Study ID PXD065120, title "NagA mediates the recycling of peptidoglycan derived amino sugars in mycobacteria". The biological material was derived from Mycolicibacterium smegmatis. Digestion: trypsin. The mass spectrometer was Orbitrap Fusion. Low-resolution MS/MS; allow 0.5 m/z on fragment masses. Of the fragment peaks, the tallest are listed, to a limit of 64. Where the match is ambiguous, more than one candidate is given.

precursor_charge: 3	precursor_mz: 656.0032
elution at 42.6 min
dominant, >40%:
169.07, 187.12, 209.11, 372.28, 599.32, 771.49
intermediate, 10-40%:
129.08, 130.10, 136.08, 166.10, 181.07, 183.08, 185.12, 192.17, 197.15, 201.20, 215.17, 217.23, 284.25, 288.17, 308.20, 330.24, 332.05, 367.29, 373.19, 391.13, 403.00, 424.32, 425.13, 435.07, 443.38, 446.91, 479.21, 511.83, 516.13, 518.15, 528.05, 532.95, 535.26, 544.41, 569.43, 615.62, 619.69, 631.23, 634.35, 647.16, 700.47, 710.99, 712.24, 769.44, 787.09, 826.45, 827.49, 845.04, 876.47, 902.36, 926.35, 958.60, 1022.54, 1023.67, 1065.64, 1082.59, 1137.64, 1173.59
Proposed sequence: VDDTDAIVDPVKVPM[Oxidation]AHK
Probability: 0.99
Molecular formula: C85H140N22O29S; Precursor mass error: +0.0 ppm; Intensity explained: 26%; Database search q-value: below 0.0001; Protein match: glycogen phosphorylase (MSMEG_4915, A0R1Y2); Location: 802-819; Measured neutral mass: 1964.988 Da
Fragment ions: y1-H2O = 129.08 | a2 = 187.12 | b2-H2O = 197.15 | b2 = 215.17 | y2 = 284.25 | b3 = 330.24 | y9²⁺ = 511.83 | y10²⁺ = 569.43 | y5 = 599.32 | y13²⁺ = 710.99 | b7-H2O = 712.24 | y7 = 826.45 | y16²⁺ = 876.47 | y9 = 1022.54 | y10 = 1137.64